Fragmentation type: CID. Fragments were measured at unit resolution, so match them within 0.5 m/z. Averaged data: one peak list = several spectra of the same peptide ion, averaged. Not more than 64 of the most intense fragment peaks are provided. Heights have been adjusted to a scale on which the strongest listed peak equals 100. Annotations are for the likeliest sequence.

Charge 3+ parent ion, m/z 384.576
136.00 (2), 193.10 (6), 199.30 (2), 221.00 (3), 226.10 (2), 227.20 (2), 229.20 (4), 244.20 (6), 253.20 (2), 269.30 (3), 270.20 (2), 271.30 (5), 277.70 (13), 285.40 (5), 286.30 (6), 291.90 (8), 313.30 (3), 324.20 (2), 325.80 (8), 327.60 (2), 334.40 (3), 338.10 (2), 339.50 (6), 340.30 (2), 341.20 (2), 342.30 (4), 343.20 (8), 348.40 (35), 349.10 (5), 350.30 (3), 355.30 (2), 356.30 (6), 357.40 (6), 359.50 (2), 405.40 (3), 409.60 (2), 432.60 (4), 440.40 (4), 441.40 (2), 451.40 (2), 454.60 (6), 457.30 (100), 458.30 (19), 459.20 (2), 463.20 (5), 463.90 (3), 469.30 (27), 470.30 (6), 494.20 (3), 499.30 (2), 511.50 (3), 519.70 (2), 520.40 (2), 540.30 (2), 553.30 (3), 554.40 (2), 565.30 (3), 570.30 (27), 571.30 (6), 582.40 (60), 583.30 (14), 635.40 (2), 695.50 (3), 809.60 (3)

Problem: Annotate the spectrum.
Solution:
y2 +PK	244.20
y3 +V	343.20
y4 +N	457.30
y5 +L	570.30
y6++ +L	342.30
b3 +LLQ	355.30
b4 +N	469.30
b5 +L	582.40
b6 +L	695.50
b6++	348.40
b7 +N	809.60
a2	199.30
y4 isotope	458.30
b4 isotope	470.30
y5 isotope	571.30
b5 isotope	583.30

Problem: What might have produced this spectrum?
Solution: LLQNLLNVPK, probability 99%

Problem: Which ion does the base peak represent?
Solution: The ion y4 gives the peak at m/z 457.30; it corresponds to the last 4 residues (NVPK), charge 1+.

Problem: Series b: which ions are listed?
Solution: b3, b4, b5, b6 and b7.

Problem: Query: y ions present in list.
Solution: y2, y3, y4, y5 and y6.

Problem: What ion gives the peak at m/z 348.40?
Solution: m/z 348.40 is identified as b6++, representing the first 6 residues (LLQNLL), charge 2+.